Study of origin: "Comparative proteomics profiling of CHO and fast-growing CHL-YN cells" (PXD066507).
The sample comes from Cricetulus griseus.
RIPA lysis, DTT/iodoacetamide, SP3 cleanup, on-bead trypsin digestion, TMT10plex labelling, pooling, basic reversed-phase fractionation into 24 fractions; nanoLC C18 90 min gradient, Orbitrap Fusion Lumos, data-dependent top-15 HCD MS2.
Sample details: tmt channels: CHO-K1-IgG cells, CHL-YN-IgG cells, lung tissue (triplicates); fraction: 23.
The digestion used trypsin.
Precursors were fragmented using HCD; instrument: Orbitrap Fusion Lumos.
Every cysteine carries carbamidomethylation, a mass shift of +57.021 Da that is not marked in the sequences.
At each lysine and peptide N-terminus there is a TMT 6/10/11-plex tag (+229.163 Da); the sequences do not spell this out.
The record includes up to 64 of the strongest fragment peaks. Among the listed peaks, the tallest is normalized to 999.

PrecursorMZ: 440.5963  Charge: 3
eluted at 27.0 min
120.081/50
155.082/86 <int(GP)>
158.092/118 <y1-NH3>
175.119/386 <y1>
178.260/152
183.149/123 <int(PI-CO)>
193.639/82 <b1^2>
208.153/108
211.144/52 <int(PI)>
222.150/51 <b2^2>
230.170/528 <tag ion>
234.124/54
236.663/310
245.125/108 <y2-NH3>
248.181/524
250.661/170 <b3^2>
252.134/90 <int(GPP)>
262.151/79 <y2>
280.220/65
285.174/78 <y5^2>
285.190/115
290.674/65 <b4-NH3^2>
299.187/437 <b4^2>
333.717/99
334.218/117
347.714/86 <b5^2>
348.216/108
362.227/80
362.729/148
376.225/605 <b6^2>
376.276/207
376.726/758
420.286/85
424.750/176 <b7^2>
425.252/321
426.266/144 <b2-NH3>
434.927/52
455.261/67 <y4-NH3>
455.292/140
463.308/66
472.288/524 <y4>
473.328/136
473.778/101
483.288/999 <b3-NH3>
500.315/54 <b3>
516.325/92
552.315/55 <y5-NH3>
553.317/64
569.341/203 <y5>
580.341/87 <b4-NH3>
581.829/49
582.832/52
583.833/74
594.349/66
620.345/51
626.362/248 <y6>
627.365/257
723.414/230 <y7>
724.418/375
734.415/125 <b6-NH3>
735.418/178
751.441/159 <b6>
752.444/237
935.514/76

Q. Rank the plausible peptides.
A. RGGPPGPPISR
P(correct): 99%
Lower-ranked matches: none in contention

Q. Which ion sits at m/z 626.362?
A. m/z 626.362: y6, the last 6 residues (GPPISR), charge 1+.

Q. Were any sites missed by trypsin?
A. The peptide has 1, after R1.

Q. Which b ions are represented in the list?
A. b1, b2, b3, b4, b5, b6 and b7.